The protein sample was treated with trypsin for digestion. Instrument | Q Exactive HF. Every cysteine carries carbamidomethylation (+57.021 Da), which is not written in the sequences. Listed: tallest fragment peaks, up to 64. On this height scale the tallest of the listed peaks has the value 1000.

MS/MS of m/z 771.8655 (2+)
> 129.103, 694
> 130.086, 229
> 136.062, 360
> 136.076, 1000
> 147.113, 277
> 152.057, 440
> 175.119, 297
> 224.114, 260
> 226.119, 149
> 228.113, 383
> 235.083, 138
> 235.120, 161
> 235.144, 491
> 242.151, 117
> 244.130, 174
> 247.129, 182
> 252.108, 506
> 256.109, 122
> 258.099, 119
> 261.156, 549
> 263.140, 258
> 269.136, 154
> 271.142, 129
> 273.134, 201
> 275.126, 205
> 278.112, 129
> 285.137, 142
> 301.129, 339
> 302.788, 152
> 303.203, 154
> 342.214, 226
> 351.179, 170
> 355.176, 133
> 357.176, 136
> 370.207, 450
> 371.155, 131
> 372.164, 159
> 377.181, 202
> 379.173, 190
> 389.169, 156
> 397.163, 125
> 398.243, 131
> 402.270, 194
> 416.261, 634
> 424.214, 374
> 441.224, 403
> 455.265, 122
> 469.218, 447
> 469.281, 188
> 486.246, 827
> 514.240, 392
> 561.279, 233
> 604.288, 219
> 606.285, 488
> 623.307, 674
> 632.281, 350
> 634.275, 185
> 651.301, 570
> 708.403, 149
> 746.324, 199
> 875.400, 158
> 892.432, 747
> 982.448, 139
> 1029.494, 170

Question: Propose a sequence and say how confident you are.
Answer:
1. YVNHHPSFHYNK - 0.99

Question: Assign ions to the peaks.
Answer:
imm Y: 136.076
a4: 486.246
y7: 892.432
y1-H2O: 129.103
a5: 623.307
b5: 651.301
y2: 261.156
a2: 235.144
internal HPSF: 469.218
b4: 514.240
y10-NH3++: 632.281
y1: 147.113
b2: 263.140
y4: 561.279
y1-NH3: 130.086
b3: 377.181
internal PSFHYN: 746.324
b5-NH3: 634.275
y2-NH3: 244.130
internal VNH: 351.179
y8: 1029.494
internal SFH: 372.164
y7-NH3: 875.400
internal NHH: 389.169
b8: 982.448